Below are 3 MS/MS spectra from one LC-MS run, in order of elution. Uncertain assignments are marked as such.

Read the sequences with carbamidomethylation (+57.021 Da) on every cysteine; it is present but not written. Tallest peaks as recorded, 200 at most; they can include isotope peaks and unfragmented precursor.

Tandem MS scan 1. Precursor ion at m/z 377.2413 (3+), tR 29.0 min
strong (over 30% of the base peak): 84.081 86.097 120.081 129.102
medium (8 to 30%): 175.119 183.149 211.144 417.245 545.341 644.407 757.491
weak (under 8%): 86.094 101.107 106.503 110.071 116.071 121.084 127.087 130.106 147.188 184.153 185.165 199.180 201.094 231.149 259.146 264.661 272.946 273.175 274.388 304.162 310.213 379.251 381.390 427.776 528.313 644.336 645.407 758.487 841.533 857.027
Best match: FKPLVKLER
Match probability: 0.99
Theoretical neutral mass: 1128.7019 Da | Backbone bonds with an ion: 7 of 8
Peaks accounted for: imm(K-NH3) (84.08); imm(L/I) (86.10); imm(K) (101.11); imm(F) (120.08); imm(F) M+1 (121.08); y1 (175.12); int(PL-CO) (183.15); int(PL-CO) M+1 (184.15); int(PL) (211.14); b2-NH3 (259.15); y4-NH3++ (264.66); y4++ (273.18); y2 (304.16); int(PLV) (310.21); y6++ (379.25); y3 (417.25); y7++ (427.78); y4-NH3 (528.31); y4 (545.34); y5 (644.41); y5 M+1 (645.41); y6 (757.49)

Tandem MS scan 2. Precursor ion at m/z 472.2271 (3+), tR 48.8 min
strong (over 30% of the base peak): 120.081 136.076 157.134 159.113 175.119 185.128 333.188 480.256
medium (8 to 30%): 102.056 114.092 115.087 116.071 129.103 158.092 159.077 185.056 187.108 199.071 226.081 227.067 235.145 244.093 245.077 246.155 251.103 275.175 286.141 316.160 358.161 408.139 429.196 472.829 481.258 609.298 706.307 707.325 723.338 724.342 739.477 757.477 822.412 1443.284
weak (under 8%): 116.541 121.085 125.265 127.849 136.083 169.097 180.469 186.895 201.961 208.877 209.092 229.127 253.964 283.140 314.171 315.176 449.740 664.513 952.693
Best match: AIEDYVNEFSAR with an M+1 precursor
Match probability: 0.99
Theoretical neutral mass: 1412.6572 Da | Backbone bonds with an ion: 10 of 11
Peaks accounted for: imm(E) (102.06); imm(F) (120.08); imm(F) M+1 (121.09); imm(Y) (136.08); a2 (157.13); y1-NH3 (158.09); int(SA) (159.08); y1 (175.12); b2 (185.13); int(NE-H2O) (226.08); int(ED-H2O) (227.07); y2-NH3 (229.13); int(NE) (244.09); int(ED) (245.08); y2 (246.16); b3 (314.17); y3-H2O (315.18); y3-NH3 (316.16); y3 (333.19); int(IED) (358.16); int(EDY) (408.14); b4 (429.20); y4 (480.26); y4 M+1 (481.26); y5 (609.30); y6 (723.34); y6 M+1 (724.34); y7 (822.41)

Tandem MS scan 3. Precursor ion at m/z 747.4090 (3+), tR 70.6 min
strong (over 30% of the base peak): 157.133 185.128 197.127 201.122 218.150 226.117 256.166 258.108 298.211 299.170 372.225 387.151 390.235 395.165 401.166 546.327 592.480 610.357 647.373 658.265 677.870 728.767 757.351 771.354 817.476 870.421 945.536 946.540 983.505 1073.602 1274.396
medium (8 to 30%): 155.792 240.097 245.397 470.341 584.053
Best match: TVTAEKITLLWRPPADDGGAK with an M+1 precursor
Match probability: 0.25
Peaks accounted for: b2 (201.12); y2 (218.15); b7++ (372.23); y10 (983.51)

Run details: The sample comes from Rattus rattus. Exploratory bottom-up proteomics of rat limb bones to see how post-mortem conditions affect bone protein decay over short forensic timescales. Whole carcasses and excised fleshed limbs were exposed on a plastic surface, and defleshed bones were buried in soil. Samples were retrieved at intervals over 28 weeks, with 0-week controls. The sample: material: limb bone; extract: acid-insoluble guanidine hydrochloride extract. Proteolysis: trypsin. The experiment used Q Exactive HF as its mass spectrometer.